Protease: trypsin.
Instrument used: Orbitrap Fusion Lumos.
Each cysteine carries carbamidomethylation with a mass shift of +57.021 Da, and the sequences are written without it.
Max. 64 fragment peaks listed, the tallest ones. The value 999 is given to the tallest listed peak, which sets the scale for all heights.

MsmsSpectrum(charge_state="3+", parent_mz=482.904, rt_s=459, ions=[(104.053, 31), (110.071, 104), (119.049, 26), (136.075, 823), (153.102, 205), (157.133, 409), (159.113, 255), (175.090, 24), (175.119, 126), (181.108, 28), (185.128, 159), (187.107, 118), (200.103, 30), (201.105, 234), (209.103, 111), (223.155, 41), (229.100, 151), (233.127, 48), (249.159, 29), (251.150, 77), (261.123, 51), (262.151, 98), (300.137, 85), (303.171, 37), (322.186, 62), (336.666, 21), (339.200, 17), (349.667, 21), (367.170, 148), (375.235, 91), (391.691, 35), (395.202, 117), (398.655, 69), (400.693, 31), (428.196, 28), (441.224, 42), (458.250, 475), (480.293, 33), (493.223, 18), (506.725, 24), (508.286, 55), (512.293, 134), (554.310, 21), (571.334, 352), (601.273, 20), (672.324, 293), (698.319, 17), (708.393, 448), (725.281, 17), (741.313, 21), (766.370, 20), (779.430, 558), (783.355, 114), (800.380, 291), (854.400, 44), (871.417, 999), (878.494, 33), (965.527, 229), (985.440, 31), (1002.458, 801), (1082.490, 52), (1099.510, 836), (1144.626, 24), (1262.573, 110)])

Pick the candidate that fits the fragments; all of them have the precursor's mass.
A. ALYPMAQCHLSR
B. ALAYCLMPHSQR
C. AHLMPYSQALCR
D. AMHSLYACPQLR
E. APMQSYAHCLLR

Option A: ALYPMAQCHLSR. b and y ion matches: 13 for A, 3 for B, 5 for C, 1 for D and 3 for E.

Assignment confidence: 99%
What each peak is: 175.12 -> y1; 262.15 -> y2; 375.24 -> y3; 512.29 -> y4; 672.32 -> y5; 336.67 -> y5^2+; 800.38 -> y6; 400.69 -> y6^2+; 871.42 -> y7; 1002.46 -> y8; 1099.51 -> y9; 1262.57 -> y10; 185.13 -> b2; 783.36 -> y6-NH3; 391.69 -> y6-H2O^2+; 854.40 -> y7-NH3; 985.44 -> y8-NH3; 493.22 -> y8-NH3^2+; 1082.49 -> y9-NH3; 157.13 -> a2; 200.10 -> internal AQ; 201.11 -> internal PM-CO; 223.16 -> internal HL-CO; 229.10 -> internal PM; 233.13 -> internal YP-CO; 251.15 -> internal HL; 261.12 -> internal YP; 300.14 -> internal PMA; 428.20 -> internal PMAQ; 725.28 -> internal PMAQCH; 104.05 -> immonium M; 110.07 -> immonium H; 136.08 -> immonium Y
Probably mixed in: SVAHLPWR, charge 2, m/z 483.27; its peaks: 187.11 -> b2; 395.20 -> b4; 458.25 -> y3; 508.29 -> b5; 571.33 -> y4; 708.39 -> y5; 779.43 -> y6; 878.49 -> y7